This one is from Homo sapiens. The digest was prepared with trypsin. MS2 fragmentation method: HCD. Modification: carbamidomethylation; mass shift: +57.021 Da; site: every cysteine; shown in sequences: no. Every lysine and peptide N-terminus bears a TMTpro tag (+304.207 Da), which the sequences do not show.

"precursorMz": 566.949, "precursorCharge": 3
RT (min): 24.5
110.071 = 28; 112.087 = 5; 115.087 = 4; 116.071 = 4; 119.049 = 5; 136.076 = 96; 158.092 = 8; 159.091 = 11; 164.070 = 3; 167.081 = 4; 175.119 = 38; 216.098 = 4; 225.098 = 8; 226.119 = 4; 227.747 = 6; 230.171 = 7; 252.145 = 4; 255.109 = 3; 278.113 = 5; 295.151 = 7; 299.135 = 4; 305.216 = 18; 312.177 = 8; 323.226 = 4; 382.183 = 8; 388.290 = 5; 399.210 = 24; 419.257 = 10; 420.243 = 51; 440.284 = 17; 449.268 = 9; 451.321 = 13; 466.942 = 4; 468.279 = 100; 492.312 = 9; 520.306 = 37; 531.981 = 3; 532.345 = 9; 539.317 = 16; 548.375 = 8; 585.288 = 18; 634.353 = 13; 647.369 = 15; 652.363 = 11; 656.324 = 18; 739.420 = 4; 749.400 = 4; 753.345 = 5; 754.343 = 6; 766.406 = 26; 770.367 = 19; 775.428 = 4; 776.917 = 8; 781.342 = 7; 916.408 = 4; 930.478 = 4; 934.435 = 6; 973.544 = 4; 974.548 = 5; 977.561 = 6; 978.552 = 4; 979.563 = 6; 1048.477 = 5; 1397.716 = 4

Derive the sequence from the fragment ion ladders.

Precursor m/z 566.949, charge 3+, neutral mass 1697.825 Da.

y series, read from the C-terminus, starting from water plus a proton (19.018):
y1 175.119: +156.101 = R
y2 312.177: +137.058 = H
y3 399.210: +87.033 = S
y4 585.288: +186.078 = W
y5 656.324: +71.036 = A
y6 770.367: +114.043 = N
Remainder from the last y ion to MH+: 928.47 = an unread stretch

We read the b series from the N-terminus, starting from a proton (1.007):
b1 468.279: +467.272 = Y with the terminal +304.21
b3 652.363: +184.084 = a gap consistent with P + S
b4 766.406: +114.043 = N

Given the precursor mass, the b ion at 766.406 and the y ion at 770.367 break bonds that are 163.07 apart: Y

That gives Y[184.084]NYNAWSHR; these steps do not settle the rest.

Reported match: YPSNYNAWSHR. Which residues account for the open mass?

184.084 = PS (calculated 184.085)
The peptide's calculated mass is 1697.823 Da.

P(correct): 0.99
Assigned peaks: Imm-H at 110.071 | Imm-R-17 at 112.087 | Imm-Y at 136.076 | y1-17 at 158.092 | Imm-W at 159.091 | y1 at 175.119 | internal SH at 225.098 | internal NY at 278.113 | y2-17 at 295.151 | internal PSN at 299.135 | tag ion at 305.216 | y2 at 312.177 | y3-17 at 382.183 | y3 at 399.210 | a1 at 440.284 | b1 at 468.279 | y4 at 585.288 | b3-18 at 634.353 | b3 at 652.363 | y5 at 656.324 | y6-17 at 753.345 | b10-17^2 at 754.343 | b4 at 766.406 | y6 at 770.367 | y7-17 at 916.408